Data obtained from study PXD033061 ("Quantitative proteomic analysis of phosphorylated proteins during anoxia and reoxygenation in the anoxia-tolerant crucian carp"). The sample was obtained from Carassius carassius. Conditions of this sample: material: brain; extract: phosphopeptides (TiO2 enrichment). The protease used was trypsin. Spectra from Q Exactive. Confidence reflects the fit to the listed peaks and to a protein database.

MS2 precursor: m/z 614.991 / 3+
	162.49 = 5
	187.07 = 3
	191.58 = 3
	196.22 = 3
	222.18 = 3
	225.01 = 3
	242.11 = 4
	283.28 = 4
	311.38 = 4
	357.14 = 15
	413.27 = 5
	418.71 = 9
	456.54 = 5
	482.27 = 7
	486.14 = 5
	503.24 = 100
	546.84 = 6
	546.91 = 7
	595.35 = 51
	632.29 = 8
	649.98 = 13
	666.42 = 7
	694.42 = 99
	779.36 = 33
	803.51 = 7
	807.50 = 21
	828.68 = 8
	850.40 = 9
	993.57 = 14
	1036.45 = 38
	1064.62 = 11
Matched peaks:
503.24 → y5
632.29 → y6
779.36 → y7
850.40 → y8
1036.45 → y10
482.27 → b4
595.35 → b5
694.42 → b6
807.50 → b7
993.57 → b9
1064.62 → b10
187.07 → internal-GE
242.11 → internal-PGS
357.14 → internal-PGSD
Best match: DRPLLVLGEAFEPGSDK, probability 99%
Mods: none
Chemical formula: C82H131N21O27
Share of listed intensity explained: 81%
Bond coverage: 8 of 16
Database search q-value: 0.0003
Observed mass: 1841.951 Da